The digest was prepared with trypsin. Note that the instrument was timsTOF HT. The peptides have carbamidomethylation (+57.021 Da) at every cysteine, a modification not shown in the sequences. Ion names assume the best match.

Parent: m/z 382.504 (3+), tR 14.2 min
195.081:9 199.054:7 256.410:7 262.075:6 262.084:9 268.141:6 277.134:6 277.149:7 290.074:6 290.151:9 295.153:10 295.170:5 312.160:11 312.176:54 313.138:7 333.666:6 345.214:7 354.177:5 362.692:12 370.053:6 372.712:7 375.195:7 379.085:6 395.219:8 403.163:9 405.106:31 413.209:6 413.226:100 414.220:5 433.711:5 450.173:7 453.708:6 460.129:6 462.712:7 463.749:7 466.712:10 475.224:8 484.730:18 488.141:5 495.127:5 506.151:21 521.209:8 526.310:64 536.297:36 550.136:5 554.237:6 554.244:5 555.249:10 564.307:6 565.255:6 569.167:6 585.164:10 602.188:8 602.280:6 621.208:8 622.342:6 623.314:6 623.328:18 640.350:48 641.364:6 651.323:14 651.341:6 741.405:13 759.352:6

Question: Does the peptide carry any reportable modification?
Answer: No, none.

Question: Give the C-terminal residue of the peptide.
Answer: Arginine [R].

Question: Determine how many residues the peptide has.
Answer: 9 residues long.

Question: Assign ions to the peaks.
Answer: 312.176 y2, 413.226 y3, 526.310 y4, 640.350 y5, 741.405 y6, 405.106 b3, 506.151 b4, 295.153 y2-NH3, 395.219 y3-H2O, 622.342 y5-H2O, 623.328 y5-NH3, 362.692 y6-NH3++, 484.730 y8-NH3++, 488.141 b4-H2O, 602.188 b5-H2O, 262.084 a2

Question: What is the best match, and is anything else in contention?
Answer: CEDTNLTHR - near certain, 99%

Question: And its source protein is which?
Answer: Adenylate kinase (adk, A0ABY6HNS1), residues 152 to 160.

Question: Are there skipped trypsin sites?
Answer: No missed sites.

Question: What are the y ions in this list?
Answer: y2, y3, y4, y5 and y6.